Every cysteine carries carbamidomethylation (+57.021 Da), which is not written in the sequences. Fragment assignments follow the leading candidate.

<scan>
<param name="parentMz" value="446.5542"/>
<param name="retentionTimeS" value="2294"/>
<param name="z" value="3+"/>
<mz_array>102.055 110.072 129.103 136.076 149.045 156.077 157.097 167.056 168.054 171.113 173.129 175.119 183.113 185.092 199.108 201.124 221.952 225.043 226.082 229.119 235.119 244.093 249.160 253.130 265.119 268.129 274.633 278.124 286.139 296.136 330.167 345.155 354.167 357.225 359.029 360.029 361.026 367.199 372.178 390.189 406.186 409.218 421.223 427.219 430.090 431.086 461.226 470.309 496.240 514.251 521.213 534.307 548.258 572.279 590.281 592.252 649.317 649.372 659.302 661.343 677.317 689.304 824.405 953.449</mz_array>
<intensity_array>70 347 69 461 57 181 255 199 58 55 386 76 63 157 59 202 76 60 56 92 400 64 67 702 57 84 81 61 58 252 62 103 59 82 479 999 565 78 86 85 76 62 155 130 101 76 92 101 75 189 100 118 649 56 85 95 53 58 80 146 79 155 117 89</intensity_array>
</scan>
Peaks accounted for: 102.055: imm. E | 110.072: imm. H | 136.076: imm. Y | 156.077: y1 | 157.097: a2 | 185.092: b2 | 235.119: y2-H2O | 253.130: y2 | 268.129: b3-H2O | 274.633: y5²⁺ | 278.124: internal-SAH-H2O | 286.139: b3 | 296.136: internal-SAH | 330.167: internal-TVE | 367.199: b4-H2O | 372.178: y3-H2O | 390.189: y3 | 409.218: internal-ISAH | 427.219: internal-PTVE | 461.226: y4 | 496.240: b5-H2O | 514.251: b5 | 548.258: y5 | 590.281: internal-PTVEY | 649.317: a6 | 659.302: b6-H2O | 661.343: y6 | 677.317: b6 | 824.405: y7 | 953.449: y8
Best hit: SPTVEYISAHPH
Assignment confidence: near certain, 99%
Modifications: none; Formula: C60H88N16O19; Share of listed intensity explained: 51%; Cleavages seen: 10 of 11; Source protein: Calcium-binding protein 39-like (CAB39L, Q9H9S4); Taxon: Homo sapiens; Residues the ladder does not order: S1-P2

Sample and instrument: Sample species: Homo sapiens. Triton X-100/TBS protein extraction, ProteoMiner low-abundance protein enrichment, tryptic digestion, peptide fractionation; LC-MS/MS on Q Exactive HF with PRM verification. Sample details: material: bladder tissue; method: LC-MS/MS, Q Exactive HF. Fragmentation mode: HCD.